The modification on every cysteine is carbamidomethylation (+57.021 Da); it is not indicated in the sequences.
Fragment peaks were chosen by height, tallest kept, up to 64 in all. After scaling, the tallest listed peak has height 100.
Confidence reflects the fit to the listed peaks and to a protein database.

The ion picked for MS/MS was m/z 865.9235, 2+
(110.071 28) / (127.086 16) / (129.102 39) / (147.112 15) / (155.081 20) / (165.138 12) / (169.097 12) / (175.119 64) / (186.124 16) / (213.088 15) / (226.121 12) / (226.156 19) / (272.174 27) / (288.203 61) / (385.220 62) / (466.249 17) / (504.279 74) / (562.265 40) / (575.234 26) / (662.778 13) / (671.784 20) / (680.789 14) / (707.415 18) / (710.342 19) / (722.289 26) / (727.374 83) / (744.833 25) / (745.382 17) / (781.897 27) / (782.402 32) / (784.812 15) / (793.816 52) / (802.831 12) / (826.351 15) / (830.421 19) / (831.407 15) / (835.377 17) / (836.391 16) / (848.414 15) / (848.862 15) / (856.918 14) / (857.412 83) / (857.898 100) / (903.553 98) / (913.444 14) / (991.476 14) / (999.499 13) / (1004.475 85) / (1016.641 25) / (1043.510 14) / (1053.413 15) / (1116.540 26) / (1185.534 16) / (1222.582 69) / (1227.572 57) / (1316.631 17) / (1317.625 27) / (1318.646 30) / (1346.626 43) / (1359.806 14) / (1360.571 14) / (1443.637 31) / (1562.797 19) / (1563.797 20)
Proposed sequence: RLDQVDWAQDSELR (90%)
Modified residues: none; Calculated monoisotopic mass: 1729.8384 Da; Explained intensity: 36%; Bonds covered: 6 of 13; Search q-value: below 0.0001; Protein: Tankyrase 1 binding protein 1 (TNKS1BP1, A0A3Q1N4H7); Taxon: Bos taurus; Neutral mass: 1729.832 Da; Residues whose order the peaks leave open: R1-D3, Q4-D6, A8-D10, S11-E12
Annotation: 175.119 is y1, 288.203 is y2, 385.220 is b3, 504.279 is y4, 710.342 is b6-NH3, 727.374 is b6, 856.918 is precursor-H2O²⁺, 857.412 is precursor-NH3²⁺, 913.444 is b7, 1004.475 is y8, 1227.572 is b10, 1346.626 is y11, 1443.637 is b12

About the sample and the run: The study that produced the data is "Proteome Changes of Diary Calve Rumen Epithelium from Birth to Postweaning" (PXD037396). Organism of origin: Bos taurus. Experimental condition: strain: Holstein; material: rumen epithelium. Digestion: trypsin. Recorded with HCD fragmentation (instrument: Q Exactive HF).